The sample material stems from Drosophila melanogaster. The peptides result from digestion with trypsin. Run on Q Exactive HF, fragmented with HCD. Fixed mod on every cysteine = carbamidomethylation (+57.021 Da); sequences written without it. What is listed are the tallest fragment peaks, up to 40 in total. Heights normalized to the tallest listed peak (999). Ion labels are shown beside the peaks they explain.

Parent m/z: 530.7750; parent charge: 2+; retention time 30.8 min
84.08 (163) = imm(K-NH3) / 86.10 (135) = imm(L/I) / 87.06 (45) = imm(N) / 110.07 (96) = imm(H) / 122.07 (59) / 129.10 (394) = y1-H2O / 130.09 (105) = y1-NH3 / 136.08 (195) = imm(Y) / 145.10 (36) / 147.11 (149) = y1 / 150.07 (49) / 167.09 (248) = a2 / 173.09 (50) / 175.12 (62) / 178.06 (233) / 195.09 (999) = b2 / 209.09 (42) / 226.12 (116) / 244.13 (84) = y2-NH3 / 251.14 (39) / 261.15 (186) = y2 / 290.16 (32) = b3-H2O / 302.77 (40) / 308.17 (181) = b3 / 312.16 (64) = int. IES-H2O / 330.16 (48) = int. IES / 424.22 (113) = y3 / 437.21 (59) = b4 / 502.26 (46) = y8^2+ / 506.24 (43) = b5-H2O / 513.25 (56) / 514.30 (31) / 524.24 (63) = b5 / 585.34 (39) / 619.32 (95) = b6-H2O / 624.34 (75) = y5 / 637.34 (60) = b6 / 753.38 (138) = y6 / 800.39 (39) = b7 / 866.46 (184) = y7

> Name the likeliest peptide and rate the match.
* GHIESLYNK (99%)

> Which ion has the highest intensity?
That peak, m/z 195.09, is b2: the first 2 residues (GH), charge 1+.

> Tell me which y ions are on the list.
y1, y2, y3, y5, y6, y7 and y8.

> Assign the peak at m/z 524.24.
m/z 524.24 corresponds to b5, i.e. the first 5 residues (GHIES), charge 1+.

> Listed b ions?
b2, b3, b4, b5, b6 and b7.